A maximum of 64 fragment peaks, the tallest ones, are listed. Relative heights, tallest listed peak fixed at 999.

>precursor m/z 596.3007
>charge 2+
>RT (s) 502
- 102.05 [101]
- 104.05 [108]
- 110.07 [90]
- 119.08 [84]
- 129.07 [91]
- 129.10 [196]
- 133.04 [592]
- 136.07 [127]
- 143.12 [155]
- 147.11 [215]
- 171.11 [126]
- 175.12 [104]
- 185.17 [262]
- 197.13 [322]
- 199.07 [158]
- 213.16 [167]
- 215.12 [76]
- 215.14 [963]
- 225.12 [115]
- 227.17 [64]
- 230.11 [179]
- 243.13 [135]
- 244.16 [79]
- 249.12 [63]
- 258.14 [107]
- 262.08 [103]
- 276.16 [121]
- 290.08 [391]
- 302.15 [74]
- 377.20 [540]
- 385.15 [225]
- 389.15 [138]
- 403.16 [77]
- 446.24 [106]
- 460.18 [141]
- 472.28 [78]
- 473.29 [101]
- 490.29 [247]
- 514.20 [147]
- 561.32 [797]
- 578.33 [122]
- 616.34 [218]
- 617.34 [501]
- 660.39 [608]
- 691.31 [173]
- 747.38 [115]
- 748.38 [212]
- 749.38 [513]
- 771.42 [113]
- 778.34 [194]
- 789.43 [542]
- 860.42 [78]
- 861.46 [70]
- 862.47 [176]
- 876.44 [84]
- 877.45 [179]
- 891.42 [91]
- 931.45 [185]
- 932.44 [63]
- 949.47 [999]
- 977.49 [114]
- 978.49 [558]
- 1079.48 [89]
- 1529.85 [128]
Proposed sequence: EIC(cam)EVALTEK 99%
Monoisotopic mass: 1190.5853 Da
Precursor mass error: +1.3 ppm
Matched intensity: 58%
Bonds covered: 8 of 9
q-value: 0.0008
Precursor neutral mass: 1190.587 Da
Order not fixed by the main ion series: E1-I2
Matched peaks:
| m/z | ion |
|---|---|
| 102.05 | a(1) |
| 129.10 | y(1)-H2O |
| 133.04 | immonium C(cam) |
| 143.12 | VA-CO internal |
| 147.11 | y(1) |
| 171.11 | VA internal |
| 215.14 | a(2) |
| 225.12 | b(2)-H2O |
| 243.13 | b(2) |
| 258.14 | y(2)-H2O |
| 262.08 | C(cam)E-CO internal |
| 276.16 | y(2) |
| 290.08 | C(cam)E internal |
| 377.20 | y(3) |
| 385.15 | b(3)-H2O |
| 389.15 | C(cam)EV internal |
| 403.16 | b(3) |
| 460.18 | C(cam)EVA internal |
| 490.29 | y(4) |
| 514.20 | b(4)-H2O |
| 561.32 | y(5) |
| 660.39 | y(6) |
| 771.42 | y(7)-H2O |
| 789.43 | y(7) |
| 931.45 | y(8)-H2O |
| 932.44 | y(8)-NH3 |
| 949.47 | y(8) |

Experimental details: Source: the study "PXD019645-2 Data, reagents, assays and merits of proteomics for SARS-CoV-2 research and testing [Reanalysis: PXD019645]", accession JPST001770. The proteins underwent trypsin digestion. These spectra were measured on Orbitrap Fusion Lumos.